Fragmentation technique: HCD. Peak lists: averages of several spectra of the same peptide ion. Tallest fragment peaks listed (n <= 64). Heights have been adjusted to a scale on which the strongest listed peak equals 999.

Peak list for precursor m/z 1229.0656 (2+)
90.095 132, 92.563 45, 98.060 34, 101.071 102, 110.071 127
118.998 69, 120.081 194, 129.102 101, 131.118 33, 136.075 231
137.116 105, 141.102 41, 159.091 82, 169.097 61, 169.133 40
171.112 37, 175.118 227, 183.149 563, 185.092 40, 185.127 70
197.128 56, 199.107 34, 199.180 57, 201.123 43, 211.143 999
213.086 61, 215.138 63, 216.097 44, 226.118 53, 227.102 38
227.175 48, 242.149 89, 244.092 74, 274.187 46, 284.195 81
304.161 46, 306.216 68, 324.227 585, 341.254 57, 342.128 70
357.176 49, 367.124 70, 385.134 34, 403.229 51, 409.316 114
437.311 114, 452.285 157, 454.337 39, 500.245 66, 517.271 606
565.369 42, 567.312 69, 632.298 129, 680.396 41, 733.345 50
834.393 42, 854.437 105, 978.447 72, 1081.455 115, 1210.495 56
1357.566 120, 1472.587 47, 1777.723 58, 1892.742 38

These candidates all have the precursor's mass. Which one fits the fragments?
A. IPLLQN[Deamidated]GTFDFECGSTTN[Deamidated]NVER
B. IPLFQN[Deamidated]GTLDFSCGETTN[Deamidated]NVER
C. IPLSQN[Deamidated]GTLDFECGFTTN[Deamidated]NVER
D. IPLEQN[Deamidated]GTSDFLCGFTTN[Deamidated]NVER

A. Matches among the b and y ions: 19 for A, 12 for B, 9 for C and 10 for D.

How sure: 0.98
Annotation:
101.071  immonium Q
120.081  immonium F
175.118  y1
183.149  a2
199.180  int(LL-CO)
211.143  b2
216.097  int(QN[Deamidated]-CO)
227.175  int(LL)
242.149  int(LQ)
244.092  int(QN[Deamidated])
304.161  y2
306.216  b3-H2O
324.227  b3
357.176  int(LQN[Deamidated])
403.229  y3
409.316  a4
437.311  b4
452.285  int(PLLQ)
500.245  y4-NH3
517.271  y4
565.369  b5
567.312  int(PLLQN[Deamidated])
632.298  y5
680.396  b6
733.345  y6
834.393  y7
978.447  y9
1081.455  y10
1210.495  y11
1357.566  y12
1472.587  y13
1777.723  y16
1892.742  y17